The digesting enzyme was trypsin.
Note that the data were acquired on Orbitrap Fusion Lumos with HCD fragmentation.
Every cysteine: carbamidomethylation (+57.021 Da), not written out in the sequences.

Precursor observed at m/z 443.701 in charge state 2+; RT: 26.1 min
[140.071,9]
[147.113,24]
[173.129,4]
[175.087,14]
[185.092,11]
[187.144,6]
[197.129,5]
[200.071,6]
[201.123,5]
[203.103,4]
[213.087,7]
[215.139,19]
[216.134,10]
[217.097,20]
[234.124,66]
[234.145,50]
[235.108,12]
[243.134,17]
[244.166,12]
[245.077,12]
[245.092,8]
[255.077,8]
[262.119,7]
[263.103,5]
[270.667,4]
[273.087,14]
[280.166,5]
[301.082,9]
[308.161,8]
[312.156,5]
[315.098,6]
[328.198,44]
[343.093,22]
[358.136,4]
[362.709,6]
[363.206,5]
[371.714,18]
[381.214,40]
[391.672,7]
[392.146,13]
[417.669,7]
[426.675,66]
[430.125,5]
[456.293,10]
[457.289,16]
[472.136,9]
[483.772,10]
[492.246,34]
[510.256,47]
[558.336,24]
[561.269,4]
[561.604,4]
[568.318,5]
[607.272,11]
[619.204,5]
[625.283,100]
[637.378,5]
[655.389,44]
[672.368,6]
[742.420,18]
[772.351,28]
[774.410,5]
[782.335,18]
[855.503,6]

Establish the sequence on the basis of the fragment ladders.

Neutral precursor mass: 885.387 Da, from m/z 443.701 at charge 2+.

y ladder from the C-terminus, baseline water + proton = 19.018:
y1 147.113: +128.095 = K
y2 234.145: +87.032 = S
y3 381.214: +147.069 = F
y4 510.256: +129.042 = E
y5 625.283: +115.027 = D
y6 772.351: +147.068 = F
Beyond the last y ion, up to the whole peptide (MH+): 114.04 = N

It matches NFDEFSK, which is 885.387 Da by calculation.

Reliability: 99%
What each peak is: 625.28 y5 | 234.12 a2 | 234.15 y2 | 510.26 y4 | 381.21 y3 | 492.25 y4-H2O | 772.35 y6 | 147.11 y1 | 217.10 internal FS-H2O | 392.15 internal FDE | 245.08 internal DE | 235.11 internal FS | 607.27 y5-H2O | 216.13 y2-H2O | 245.09 b2-NH3 | 262.12 b2 | 363.21 y3-H2O | 263.10 internal FD
Likely also present: ETIELSPTGRPK [z=3] - 244.17 y2 | 457.29 y4 | 558.34 y5 | 655.39 y6 | 742.42 y7 | 855.50 y8